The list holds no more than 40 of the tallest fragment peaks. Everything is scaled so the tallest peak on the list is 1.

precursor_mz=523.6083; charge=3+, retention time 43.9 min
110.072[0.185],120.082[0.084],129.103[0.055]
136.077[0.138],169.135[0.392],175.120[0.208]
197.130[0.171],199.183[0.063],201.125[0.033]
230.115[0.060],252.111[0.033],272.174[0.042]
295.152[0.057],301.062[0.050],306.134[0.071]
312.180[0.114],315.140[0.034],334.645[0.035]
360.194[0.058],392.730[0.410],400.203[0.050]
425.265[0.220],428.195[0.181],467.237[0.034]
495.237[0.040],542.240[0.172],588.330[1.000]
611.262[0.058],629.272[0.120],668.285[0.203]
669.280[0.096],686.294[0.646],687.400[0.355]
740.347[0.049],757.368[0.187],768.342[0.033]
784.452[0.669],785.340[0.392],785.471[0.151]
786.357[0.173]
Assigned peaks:
y1	175.12
y2	312.18
y3	425.27
y4	588.33
y5	687.40
y6	784.45
y6++	392.73
b3	428.20
b4	542.24
b5	629.27
b5++	315.14
b6	686.29
y2-NH3	295.15
b5-H2O	611.26
b5-H2O++	306.13
b6-H2O	668.29
b6-H2O++	334.65
b7-NH3	768.34
a3	400.20
int VP-CO	169.14
int VP	197.13
int HN	252.11
int PVY	360.19
H immonium	110.07
F immonium	120.08
Y immonium	136.08
Best match: [Acetyl]-TFHNSGVPVYLHR (very high)
Elemental formula: C72H105N21O19; Intensity explained: 80%; Backbone bonds with an ion: 10 of 12; Source protein: Microprocessor complex subunit DGCR8 (DGCR8, Q8WYQ5); Observed mass: 1567.803 Da

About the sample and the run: Sample origin: Homo sapiens. The spectra were recorded with HCD fragmentation.